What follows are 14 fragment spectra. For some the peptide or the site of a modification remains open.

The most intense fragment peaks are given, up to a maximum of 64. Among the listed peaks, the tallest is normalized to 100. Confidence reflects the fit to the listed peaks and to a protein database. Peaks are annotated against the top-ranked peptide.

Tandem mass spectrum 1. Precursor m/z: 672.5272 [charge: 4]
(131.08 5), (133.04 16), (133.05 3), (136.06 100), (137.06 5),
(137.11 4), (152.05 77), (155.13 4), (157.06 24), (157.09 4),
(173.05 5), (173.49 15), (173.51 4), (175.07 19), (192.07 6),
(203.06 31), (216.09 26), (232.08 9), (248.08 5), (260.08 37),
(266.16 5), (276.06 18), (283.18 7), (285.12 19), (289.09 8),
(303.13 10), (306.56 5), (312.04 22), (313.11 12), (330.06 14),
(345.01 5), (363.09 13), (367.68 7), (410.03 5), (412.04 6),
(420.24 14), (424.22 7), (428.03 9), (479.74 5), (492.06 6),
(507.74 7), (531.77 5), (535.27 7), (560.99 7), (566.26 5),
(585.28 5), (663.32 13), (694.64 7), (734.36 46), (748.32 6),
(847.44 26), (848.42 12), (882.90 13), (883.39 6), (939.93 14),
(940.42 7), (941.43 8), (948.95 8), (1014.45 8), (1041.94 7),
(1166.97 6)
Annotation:
- y6, 734.36
- b3, 260.08
- b2, 203.06
- y7, 847.44
- a2, 175.07
- SSQ-H2O internal, 285.12
- Imm-C(cam), 133.04
- y3, 420.24
- y5, 663.32
- b4-H2O, 313.11
- SSQ internal, 303.13
- y17-H2O(2+), 948.95
- GAC[Carbamidomethyl] internal, 289.09
- y18(3+), 694.64
- y6(2+), 367.68
- y4, 535.27
- y7(2+), 424.22
- y2, 283.18
- y2-NH3, 266.16
- y9(2+), 531.77
- y8-NH3(2+), 479.74
- y1, 155.13
- y1-H2O, 137.11
Best match: SDGAC[Carbamidomethyl]DS[Phospho]PSSDK[Label:13C(6)15N(2)]ENSSQIAQDHQK[Label:13C(6)15N(2)]
Probability: 0.25
Close rivals: SDGAC[Carbamidomethyl]DSPSSDK[Label:13C(6)15N(2)]ENS[Phospho]SQIAQDHQK[Label:13C(6)15N(2)] (confidence 0.20); SDGAC[Carbamidomethyl]DSPS[Phospho]SDK[Label:13C(6)15N(2)]ENSSQIAQDHQK[Label:13C(6)15N(2)] (confidence 0.20); SDGAC[Carbamidomethyl]DSPSS[Phospho]DK[Label:13C(6)15N(2)]ENSSQIAQDHQK[Label:13C(6)15N(2)] (confidence 0.20)
Too few site-determining ions to place the modification firmly.

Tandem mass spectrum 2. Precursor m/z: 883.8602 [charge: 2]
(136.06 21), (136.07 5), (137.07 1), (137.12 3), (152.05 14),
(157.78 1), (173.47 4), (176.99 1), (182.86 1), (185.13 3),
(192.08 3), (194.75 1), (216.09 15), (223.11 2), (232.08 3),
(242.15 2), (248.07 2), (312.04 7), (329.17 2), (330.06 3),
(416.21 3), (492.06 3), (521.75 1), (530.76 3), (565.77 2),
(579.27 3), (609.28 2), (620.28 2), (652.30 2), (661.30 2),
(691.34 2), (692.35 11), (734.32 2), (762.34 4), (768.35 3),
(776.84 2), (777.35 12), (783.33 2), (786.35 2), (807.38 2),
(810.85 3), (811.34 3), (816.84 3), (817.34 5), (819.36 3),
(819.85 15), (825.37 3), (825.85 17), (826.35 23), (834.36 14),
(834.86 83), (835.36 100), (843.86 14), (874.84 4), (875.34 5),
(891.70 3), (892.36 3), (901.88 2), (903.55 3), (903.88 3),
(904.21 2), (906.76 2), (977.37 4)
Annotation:
- parent-H3PO4(2+) 13C, 835.36
- parent-H3PO4(2+), 834.86
- y14(2+), 826.35
- y14-H3PO4(2+), 777.35
- y6, 692.35
- y14-H2O(2+), 817.34
- parent-NH3(2+), 875.34
- Imm-Y, 136.07
- parent-H2O(2+), 874.84
- b9-H3PO4, 977.37
- y4, 416.21
- y5, 579.27
- y1, 185.13
- y7, 807.38
- y12-H3PO4(2+), 652.30
- y3, 329.17
- y2, 242.15
- y9-H3PO4(2+), 521.75
Best match: DSYSSSR[Label:13C(6)15N(4)]S[Phospho]DLYSSGR[Label:13C(6)15N(4)]
Probability: 0.30
Close rivals: DSYSSS[Phospho]R[Label:13C(6)15N(4)]SDLYSSGR[Label:13C(6)15N(4)] (confidence 0.20); DSYSS[Phospho]SR[Label:13C(6)15N(4)]SDLYSSGR[Label:13C(6)15N(4)] (confidence 0.20); DSYS[Phospho]SSR[Label:13C(6)15N(4)]SDLYSSGR[Label:13C(6)15N(4)] (confidence 0.20)
Too few site-determining ions to place the modification firmly.

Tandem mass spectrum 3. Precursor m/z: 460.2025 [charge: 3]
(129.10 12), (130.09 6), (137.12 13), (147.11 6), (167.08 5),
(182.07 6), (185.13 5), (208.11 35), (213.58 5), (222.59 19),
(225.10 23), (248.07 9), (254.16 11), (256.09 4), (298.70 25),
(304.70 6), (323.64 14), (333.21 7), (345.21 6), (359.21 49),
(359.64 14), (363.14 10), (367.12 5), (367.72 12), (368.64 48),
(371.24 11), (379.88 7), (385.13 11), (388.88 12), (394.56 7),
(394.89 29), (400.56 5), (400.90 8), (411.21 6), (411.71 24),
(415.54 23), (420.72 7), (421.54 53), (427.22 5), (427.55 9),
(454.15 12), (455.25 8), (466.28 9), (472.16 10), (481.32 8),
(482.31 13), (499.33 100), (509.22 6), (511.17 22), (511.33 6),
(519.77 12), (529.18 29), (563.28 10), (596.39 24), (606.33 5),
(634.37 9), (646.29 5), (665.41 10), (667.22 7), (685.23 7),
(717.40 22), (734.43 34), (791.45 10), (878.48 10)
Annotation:
- y4, 499.33
- b5, 529.18
- y5(2+), 298.70
- y5, 596.39
- b2, 225.10
- b5-H2O, 511.17
- y4-NH3, 482.31
- y1-H2O, 129.10
- b4-H2O, 454.15
- b3, 385.13
- b4, 472.16
- y6-H3PO4, 665.41
- y4-H2O, 481.32
- b7-H3PO4, 685.23
- y6-H3PO4(2+), 333.21
- y1, 147.11
- y1-NH3, 130.09
- b3-H2O, 367.12
- b5-H2O(2+), 256.09
Best match: HSC[Carbamidomethyl]SGSS[Phospho]PPRVK
Probability: 0.95
Close rivals: none found

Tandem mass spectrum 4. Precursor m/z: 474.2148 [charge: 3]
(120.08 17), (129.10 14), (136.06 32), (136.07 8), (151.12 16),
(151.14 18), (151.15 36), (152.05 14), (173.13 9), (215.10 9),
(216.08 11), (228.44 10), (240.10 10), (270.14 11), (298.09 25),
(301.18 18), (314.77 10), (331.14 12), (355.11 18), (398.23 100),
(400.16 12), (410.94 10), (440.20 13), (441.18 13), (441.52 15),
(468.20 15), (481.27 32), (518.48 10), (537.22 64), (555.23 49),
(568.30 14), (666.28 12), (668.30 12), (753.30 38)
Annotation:
- y4, 398.23
- b5-H2O, 537.22
- b5, 555.23
- y7, 753.30
- y5-H3PO4, 481.27
- b2, 298.09
- b3, 355.11
- y3, 301.18
- b4, 468.20
- y6-H3PO4, 568.30
- y1-H2O, 129.10
- a4, 440.20
- b6, 668.30
- C[Carbamidomethyl]GL internal, 331.14
- y6, 666.28
Best match: HC[Carbamidomethyl]GLSLSST[Phospho]PPGK
Probability: 0.85
Close rivals: HC[Carbamidomethyl]GLSLSS[Phospho]TPPGK (confidence 0.10)
Too few site-determining ions to place the modification firmly.

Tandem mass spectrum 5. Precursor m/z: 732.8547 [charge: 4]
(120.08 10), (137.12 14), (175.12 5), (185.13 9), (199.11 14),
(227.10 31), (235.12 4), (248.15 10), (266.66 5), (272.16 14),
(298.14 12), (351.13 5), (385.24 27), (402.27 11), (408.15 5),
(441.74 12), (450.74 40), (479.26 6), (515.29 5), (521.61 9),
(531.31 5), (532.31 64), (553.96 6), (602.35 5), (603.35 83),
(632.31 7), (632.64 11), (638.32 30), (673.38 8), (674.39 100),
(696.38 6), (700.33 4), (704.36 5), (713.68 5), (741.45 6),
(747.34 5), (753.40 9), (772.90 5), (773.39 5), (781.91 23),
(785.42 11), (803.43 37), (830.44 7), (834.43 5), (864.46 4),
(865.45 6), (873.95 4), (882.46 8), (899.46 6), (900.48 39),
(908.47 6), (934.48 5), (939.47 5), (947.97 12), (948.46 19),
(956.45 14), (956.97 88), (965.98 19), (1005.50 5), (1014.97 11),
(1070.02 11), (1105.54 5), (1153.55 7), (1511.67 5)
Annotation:
- y6, 674.39
- y5, 603.35
- y4, 532.31
- y8(2+), 450.74
- y8, 900.48
- y7, 803.43
- PE internal, 227.10
- y3, 385.24
- b14(2+), 781.91
- b18-H3PO4(2+), 965.98
- y2, 272.16
- PE-CO internal, 199.11
- PEA internal, 298.14
- y8-H2O(2+), 441.74
- y7-H2O, 785.42
- b3, 402.27
- b18(2+), 1014.97
- b2-H2O, 248.15
- Imm-F, 120.08
- b13(2+), 753.40
- y1, 185.13
- b14(3+), 521.61
- b15(2+), 830.44
- b8(2+), 479.26
- b6, 741.45
- b17-H3PO4(2+), 908.47
- b16-NH3(2+), 865.45
- b12(2+), 696.38
- b15(3+), 553.96
- b14-H2O(2+), 772.90
- b14-NH3(2+), 773.39
- y4(2+), 266.66
- b16(2+), 873.95
Best match: K[Label:13C(6)15N(2)]EK[Label:13C(6)15N(2)]PELSEPSHLNGPSS[Phospho]DPEAAFLSR[Label:13C(6)15N(4)]
Probability: 0.55
Close rivals: K[Label:13C(6)15N(2)]EK[Label:13C(6)15N(2)]PELSEPSHLNGPS[Phospho]SDPEAAFLSR[Label:13C(6)15N(4)] (confidence 0.40)
Too few site-determining ions to place the modification firmly.

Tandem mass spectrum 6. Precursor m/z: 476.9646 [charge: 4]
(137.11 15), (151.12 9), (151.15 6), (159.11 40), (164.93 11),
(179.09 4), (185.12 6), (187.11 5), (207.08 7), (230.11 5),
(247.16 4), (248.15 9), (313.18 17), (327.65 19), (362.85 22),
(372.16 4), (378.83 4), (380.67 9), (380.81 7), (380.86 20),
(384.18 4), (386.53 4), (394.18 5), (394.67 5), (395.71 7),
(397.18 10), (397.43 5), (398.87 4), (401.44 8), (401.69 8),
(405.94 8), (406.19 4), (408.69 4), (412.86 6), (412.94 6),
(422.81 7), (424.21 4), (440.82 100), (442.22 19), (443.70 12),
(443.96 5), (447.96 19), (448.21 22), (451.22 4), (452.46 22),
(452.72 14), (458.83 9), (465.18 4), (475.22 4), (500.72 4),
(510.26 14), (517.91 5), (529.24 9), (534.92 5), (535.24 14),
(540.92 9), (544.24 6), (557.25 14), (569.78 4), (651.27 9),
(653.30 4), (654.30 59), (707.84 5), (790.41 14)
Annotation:
- y5, 654.30
- a2, 159.11
- parent-H3PO4(4+), 452.46
- y3, 442.22
- y5(2+), 327.65
- y2, 313.18
- y8(2+), 510.26
- parent-H3PO4(4+) 13C, 452.72
- y4, 557.25
- y6, 790.41
- b7-H3PO4, 651.27
- y6(2+), 395.71
- y1, 185.12
- b2, 187.11
- y13(3+), 517.91
- b8-H3PO4(2+), 394.67
- y12(2+), 707.84
- y7-NH3(2+), 451.22
- y10(3+), 424.21
- y9-H2O(2+), 569.78
Best match: SVS[Phospho]HGSNHTQK[Label:13C(6)15N(2)]PDEQR[Label:13C(6)15N(4)]
Probability: 0.50
Close rivals: S[Phospho]VSHGSNHTQK[Label:13C(6)15N(2)]PDEQR[Label:13C(6)15N(4)] (confidence 0.30); SVSHGS[Phospho]NHTQK[Label:13C(6)15N(2)]PDEQR[Label:13C(6)15N(4)] (confidence 0.15)
Too few site-determining ions to place the modification firmly.

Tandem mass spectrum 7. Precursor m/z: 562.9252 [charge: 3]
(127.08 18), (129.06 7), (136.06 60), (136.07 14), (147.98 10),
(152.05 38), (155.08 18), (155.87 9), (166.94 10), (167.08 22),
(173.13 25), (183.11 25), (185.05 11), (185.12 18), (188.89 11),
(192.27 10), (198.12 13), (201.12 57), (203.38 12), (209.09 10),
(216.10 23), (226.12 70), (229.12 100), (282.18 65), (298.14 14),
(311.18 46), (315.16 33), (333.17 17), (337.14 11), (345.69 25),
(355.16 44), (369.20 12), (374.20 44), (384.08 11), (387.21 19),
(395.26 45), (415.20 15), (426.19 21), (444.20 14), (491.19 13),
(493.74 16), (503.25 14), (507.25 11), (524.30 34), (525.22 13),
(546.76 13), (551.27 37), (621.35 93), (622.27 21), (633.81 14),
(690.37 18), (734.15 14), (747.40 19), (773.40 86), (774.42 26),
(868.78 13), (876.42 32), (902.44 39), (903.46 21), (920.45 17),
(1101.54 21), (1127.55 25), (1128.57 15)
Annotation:
- b2, 229.12
- y5, 621.35
- y2, 282.18
- a2, 201.12
- y5(2+), 311.18
- y3, 395.26
- PQE internal, 355.16
- y4, 524.30
- y6-H3PO4(2+), 345.69
- y10(2+), 622.27
- b4-H2O, 426.19
- y6-H3PO4, 690.37
- y1, 185.12
- y8-H3PO4, 920.45
- b4, 444.20
- b3-H2O, 298.14
- y13(3+), 525.22
- PQE-H2O internal, 337.14
Best match: LDSQPQETS[Phospho]PELPR[Label:13C(6)15N(4)]
Probability: 0.98
Close rivals: none found

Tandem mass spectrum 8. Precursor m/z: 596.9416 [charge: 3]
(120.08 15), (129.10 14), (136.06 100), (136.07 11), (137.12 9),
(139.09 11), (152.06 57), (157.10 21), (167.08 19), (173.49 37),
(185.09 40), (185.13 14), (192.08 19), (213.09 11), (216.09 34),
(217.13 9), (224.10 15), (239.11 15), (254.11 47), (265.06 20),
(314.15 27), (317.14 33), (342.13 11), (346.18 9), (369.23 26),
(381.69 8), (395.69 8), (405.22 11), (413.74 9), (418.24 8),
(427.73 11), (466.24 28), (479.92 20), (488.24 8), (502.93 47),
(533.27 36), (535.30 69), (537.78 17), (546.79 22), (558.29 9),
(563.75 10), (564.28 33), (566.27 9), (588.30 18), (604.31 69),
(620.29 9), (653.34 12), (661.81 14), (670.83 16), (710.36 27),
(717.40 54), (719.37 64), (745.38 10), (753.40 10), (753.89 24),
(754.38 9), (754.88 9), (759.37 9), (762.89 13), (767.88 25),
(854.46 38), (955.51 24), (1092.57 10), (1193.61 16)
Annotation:
- y5, 604.31
- y12(2+), 719.37
- y6, 717.40
- b3-H3PO4, 254.11
- PS internal, 185.09
- y7, 854.46
- y4, 533.27
- parent-H3PO4(3+), 564.28
- y12-H2O(2+), 710.36
- y8, 955.51
- y9(2+), 546.79
- PS-CO internal, 157.10
- b2, 265.06
- y12(3+), 479.92
- b2-H3PO4, 167.08
- y10-H2O(2+), 588.30
- y9-H2O(2+), 537.78
- y10, 1193.61
- TH internal, 239.11
- Imm-F, 120.08
- y1, 185.13
- y13(2+), 762.89
- Imm-Y, 136.07
- y3, 405.22
- y7(2+), 427.73
- y9, 1092.57
- y13-NH3(2+) 13C, 754.88
- y13-NH3(2+), 754.38
- PFT internal, 346.18
Best match: S[Phospho]PSPFTHTHLAQGYR[Label:13C(6)15N(4)]
Probability: 0.65
Close rivals: SPS[Phospho]PFTHTHLAQGYR[Label:13C(6)15N(4)] (confidence 0.30)
Too few site-determining ions to place the modification firmly.

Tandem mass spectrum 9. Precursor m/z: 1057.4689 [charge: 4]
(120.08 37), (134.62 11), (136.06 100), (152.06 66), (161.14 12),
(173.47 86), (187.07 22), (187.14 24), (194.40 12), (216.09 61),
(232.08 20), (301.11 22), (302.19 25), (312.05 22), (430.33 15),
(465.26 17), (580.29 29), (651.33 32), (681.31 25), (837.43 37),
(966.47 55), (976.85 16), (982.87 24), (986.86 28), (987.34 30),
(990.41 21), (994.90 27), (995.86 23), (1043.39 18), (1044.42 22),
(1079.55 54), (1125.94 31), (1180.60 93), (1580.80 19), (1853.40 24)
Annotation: none
Best match: no reliable match

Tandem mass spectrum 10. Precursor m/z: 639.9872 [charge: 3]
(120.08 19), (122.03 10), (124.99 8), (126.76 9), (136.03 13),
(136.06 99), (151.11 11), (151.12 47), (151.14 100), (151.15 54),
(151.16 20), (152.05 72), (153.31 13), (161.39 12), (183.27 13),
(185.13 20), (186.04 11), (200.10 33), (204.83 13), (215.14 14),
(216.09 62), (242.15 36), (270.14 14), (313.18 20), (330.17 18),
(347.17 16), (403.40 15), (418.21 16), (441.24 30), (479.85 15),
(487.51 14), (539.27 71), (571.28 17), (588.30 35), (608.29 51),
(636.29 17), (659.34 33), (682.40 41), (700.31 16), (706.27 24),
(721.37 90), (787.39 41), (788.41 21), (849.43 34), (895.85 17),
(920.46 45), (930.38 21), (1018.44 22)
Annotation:
- y6-H3PO4, 721.37
- y4, 539.27
- y5-H3PO4, 608.29
- y8-H3PO4, 920.46
- b7, 787.39
- b2, 242.15
- b5, 588.30
- y7-H3PO4, 849.43
- b6, 659.34
- QA internal, 200.10
- b4, 441.24
- y5, 706.27
- y8, 1018.44
- y7-NH3, 930.38
- y1, 185.13
- b3, 313.18
- Imm-F, 120.08
- b5-NH3, 571.28
- AQF internal, 347.17
- AQFA internal, 418.21
- y4(2+), 270.14
Best match: IQAQFAQLAQLS[Phospho]PQER[Label:13C(6)15N(4)]
Probability: 0.99
Close rivals: none found

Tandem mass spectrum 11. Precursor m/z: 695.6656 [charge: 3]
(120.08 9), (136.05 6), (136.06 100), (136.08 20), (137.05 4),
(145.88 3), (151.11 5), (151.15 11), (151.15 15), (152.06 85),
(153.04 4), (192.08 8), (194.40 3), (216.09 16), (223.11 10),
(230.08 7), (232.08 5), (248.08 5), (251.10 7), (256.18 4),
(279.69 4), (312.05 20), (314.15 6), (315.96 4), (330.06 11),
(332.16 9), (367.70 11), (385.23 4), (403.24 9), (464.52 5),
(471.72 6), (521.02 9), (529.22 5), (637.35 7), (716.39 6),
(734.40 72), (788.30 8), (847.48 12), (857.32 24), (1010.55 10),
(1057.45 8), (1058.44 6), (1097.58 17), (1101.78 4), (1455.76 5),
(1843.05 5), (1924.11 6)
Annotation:
- y6, 734.40
- b8-H2O, 857.32
- Imm-Y, 136.08
- y9, 1097.58
- y7, 847.48
- y6(2+), 367.70
- y8, 1010.55
- PSF internal, 332.16
- y3, 403.24
- y2-NH3(2+), 120.08
- b7, 788.30
- b10-H2O, 1057.45
- y5, 637.35
- b2, 230.08
- PSF-H2O internal, 314.15
- y6-H2O, 716.39
- b10-H2O 13C, 1058.44
- b10-H2O(2+), 529.22
- y3-H2O, 385.23
- y2, 256.18
Best match: NDAR[Label:13C(6)15N(4)]S[Phospho]PGSISYLPSFFTK[Label:13C(6)15N(2)]
Probability: 0.98
Close rivals: none found

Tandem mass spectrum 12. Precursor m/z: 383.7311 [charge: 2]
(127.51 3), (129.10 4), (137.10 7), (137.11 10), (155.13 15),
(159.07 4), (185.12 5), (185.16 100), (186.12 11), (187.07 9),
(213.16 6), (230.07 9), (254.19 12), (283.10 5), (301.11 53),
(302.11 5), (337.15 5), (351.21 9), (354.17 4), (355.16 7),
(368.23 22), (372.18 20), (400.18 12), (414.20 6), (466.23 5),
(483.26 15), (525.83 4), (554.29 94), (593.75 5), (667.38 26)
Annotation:
- a2, 185.16
- y5, 554.29
- ADN internal, 301.11
- y6, 667.38
- y3, 368.23
- y4, 483.26
- y1, 155.13
- ADNV internal, 400.18
- y2, 254.19
- y1-H2O, 137.11
- y3-NH3, 351.21
- DN internal, 230.07
- AD internal, 187.07
- b2, 213.16
- IADN internal, 414.20
- IA internal, 185.12
- y4-NH3, 466.23
- ADN internal 13C, 302.11
- AD-CO internal, 159.07
Best match: VIADNVK[Label:13C(6)15N(2)]
Probability: 0.99
Close rivals: none found

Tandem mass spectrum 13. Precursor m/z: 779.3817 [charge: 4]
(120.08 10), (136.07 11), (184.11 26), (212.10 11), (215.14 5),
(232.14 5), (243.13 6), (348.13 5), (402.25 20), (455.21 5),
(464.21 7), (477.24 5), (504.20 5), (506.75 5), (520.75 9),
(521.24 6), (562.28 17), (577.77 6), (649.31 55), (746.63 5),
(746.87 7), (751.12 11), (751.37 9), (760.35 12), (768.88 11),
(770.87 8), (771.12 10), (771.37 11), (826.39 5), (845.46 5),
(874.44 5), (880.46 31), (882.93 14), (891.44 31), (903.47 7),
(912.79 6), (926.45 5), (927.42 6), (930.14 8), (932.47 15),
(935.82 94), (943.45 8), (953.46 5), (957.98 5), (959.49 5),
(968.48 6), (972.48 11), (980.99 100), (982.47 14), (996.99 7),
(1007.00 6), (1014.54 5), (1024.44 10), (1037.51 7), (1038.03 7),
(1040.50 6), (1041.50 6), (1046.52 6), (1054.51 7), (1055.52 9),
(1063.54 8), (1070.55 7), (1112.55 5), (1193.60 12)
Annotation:
- y18(2+), 980.99
- y6, 649.31
- y24(3+), 880.46
- y8, 891.44
- a2, 184.11
- y4, 402.25
- y5, 562.28
- y17(2+), 932.47
- y16(2+), 882.93
- y7-H2O, 760.35
- y22(2+), 1193.60
- y14(2+), 768.88
- y9-H2O, 972.48
- b2, 212.10
- b20-H3PO4(2+), 1063.54
- LE internal, 243.13
- y26(3+), 968.48
- b10(2+), 577.77
- b20(2+), 1112.55
- y2, 232.14
- LE-CO internal, 215.14
Best match: NPPS[Phospho]PRPSQLPVLDRDSTSVLESC[Carbamidomethyl]GLGR
Probability: 0.70
Close rivals: NPPSPRPS[Phospho]QLPVLDRDSTSVLESC[Carbamidomethyl]GLGR (confidence 0.30)
Too few site-determining ions to place the modification firmly.

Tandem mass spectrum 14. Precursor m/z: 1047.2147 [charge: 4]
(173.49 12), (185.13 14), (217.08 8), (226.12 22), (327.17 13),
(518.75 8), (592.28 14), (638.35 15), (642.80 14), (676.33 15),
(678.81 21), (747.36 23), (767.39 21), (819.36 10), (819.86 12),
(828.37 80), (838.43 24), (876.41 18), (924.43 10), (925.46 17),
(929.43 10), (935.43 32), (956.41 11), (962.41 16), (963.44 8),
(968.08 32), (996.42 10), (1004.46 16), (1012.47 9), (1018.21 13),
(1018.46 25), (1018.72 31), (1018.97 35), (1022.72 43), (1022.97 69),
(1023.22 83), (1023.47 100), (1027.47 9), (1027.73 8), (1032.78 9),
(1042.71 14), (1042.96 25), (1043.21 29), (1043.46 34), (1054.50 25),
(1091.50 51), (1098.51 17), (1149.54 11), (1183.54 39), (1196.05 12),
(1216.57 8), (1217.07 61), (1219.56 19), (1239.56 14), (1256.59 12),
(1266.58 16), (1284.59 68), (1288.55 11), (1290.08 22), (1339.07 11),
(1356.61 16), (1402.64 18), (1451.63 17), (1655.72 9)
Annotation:
- parent-H3PO4(4+) 13C3, 1023.47
- parent-H3PO4(4+) 13C2, 1023.22
- y14(2+), 828.37
- parent-H3PO4(4+) 13C, 1022.97
- b12, 1284.59
- b24-H3PO4(2+), 1217.07
- y9, 1091.50
- parent-H3PO4(4+), 1022.72
- b11, 1183.54
- parent-NH3(4+) 13C2, 1043.46
- y26(3+), 968.08
- parent-NH3(4+) 13C, 1043.21
- b10, 1054.50
- parent-NH3(4+), 1042.96
- b8, 838.43
- y6, 747.36
- PQ internal, 226.12
- y24-H3PO4(2+), 1290.08
- b7, 767.39
- y11(2+), 678.81
- y10, 1219.56
- y26-H3PO4(2+), 1402.64
- y7, 876.41
- b21(2+), 1098.51
- b9, 925.46
- y26(2+), 1451.63
- b12-H2O, 1266.58
- y8, 1004.46
- y11, 1356.61
- b6, 638.35
- y5, 676.33
- b11(2+), 592.28
- b12(2+), 642.80
- y1, 185.13
- parent-H2O(4+), 1042.71
- y23-H3PO4(2+), 1239.56
- TPQ internal, 327.17
- y14-NH3(2+), 819.86
- y22-H3PO4(2+), 1196.05
- a12, 1256.59
- y23(2+), 1288.55
- y24(2+), 1339.07
- y14-H2O(2+), 819.36
- y14, 1655.72
- b10-H2O(2+), 518.75
- b2, 217.08
Best match: TDR[Label:13C(6)15N(4)]VGVEASEETPQTSSSSAR[Label:13C(6)15N(4)]PGT[Phospho]PSDHQSQEASQFER[Label:13C(6)15N(4)]
Probability: 0.40
Close rivals: TDR[Label:13C(6)15N(4)]VGVEASEETPQTSSS[Phospho]SAR[Label:13C(6)15N(4)]PGTPSDHQSQEASQFER[Label:13C(6)15N(4)] (confidence 0.20); TDR[Label:13C(6)15N(4)]VGVEASEETPQTSSSS[Phospho]AR[Label:13C(6)15N(4)]PGTPSDHQSQEASQFER[Label:13C(6)15N(4)] (confidence 0.15); TDR[Label:13C(6)15N(4)]VGVEASEETPQTSS[Phospho]SSAR[Label:13C(6)15N(4)]PGTPSDHQSQEASQFER[Label:13C(6)15N(4)] (confidence 0.15)
Too few site-determining ions to place the modification firmly.

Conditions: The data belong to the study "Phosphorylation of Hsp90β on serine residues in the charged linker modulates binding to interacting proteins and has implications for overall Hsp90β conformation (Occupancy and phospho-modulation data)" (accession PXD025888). The analysed material came from Homo sapiens. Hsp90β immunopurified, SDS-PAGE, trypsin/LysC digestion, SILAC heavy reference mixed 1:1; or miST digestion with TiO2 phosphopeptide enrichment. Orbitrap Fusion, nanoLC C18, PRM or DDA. The instrument used was Orbitrap Fusion.